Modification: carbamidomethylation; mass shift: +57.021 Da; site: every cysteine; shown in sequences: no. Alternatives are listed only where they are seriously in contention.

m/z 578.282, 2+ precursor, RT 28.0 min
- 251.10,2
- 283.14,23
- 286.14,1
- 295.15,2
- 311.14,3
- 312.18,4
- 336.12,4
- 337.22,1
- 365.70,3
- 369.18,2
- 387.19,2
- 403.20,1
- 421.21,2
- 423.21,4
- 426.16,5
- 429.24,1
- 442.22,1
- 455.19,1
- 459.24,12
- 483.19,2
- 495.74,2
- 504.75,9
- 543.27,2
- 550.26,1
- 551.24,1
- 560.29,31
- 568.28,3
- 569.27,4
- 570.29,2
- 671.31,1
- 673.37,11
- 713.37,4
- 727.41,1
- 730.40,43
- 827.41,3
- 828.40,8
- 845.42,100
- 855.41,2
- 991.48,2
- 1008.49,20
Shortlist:
- FYDGLTFHR (confidence 99%)
Bonds covered: 7 of 8
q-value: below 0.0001
Neutral mass: 1154.549 Da
Stretches of unproven order: H8-R9
Peak labels: 283.14 a2 | 286.14 int. DGL | 295.15 y2-17 | 311.14 b2 | 312.18 y2 | 336.12 int. YDG | 365.70 y6(2+) | 387.19 int. DGLT | 423.21 y7(2+) | 426.16 b3 | 442.22 y3-17 | 455.19 a4 | 459.24 y3 | 483.19 b4 | 495.74 y8-18(2+) | 504.75 y8(2+) | 543.27 y4-17 | 560.29 y4 | 569.27 parent-18(2+) | 673.37 y5 | 713.37 y6-17 | 730.40 y6 | 827.41 y7-18 | 828.40 y7-17 | 845.42 y7 | 1008.49 y8

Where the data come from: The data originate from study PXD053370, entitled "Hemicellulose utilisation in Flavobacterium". Material from Flavobacterium sp. F52 was analysed. The protease here was trypsin. Instrument of acquisition: Orbitrap Fusion.